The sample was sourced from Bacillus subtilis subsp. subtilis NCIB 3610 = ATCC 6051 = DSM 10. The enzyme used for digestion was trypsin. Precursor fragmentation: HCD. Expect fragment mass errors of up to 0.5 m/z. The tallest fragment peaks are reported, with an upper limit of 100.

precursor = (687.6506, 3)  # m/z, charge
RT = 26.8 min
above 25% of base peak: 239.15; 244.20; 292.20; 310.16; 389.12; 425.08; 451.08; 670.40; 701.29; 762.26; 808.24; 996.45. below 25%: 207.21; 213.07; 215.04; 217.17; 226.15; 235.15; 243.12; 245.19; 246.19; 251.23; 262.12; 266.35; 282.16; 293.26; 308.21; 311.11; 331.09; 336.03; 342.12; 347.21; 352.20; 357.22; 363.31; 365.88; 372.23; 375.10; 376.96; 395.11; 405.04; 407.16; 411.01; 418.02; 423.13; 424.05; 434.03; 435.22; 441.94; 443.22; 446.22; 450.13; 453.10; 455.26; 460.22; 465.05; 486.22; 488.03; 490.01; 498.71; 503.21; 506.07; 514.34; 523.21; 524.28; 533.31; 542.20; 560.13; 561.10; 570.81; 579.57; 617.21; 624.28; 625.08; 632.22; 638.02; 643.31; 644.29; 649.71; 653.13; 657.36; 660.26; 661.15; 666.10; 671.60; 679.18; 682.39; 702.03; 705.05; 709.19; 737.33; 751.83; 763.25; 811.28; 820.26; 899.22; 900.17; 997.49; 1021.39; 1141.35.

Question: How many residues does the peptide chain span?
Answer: Number of residues: 18.

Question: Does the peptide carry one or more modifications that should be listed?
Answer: Yes. Present: carbamidomethylation on C9.

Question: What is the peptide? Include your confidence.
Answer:
1) DGHIHTPFC(cam)PHGSNDTLR, probability 99%

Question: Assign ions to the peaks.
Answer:
b3	310.16
y7	762.26
y9	996.45
y3	389.12
b4	423.13
y9 isotope	997.49
y9^2+	498.71
y7 isotope	763.25
y8	899.22
b5-H2O	542.20
b6	661.15
b5	560.13
a3	282.16
y8 isotope	900.17
b9^2+	533.31

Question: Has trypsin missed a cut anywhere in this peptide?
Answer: Count: 0.

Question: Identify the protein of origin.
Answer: Histidinol-phosphatase (hisK, O34411), residues 5 to 22.

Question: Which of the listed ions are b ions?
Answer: b3, b4, b5, b6 and b9.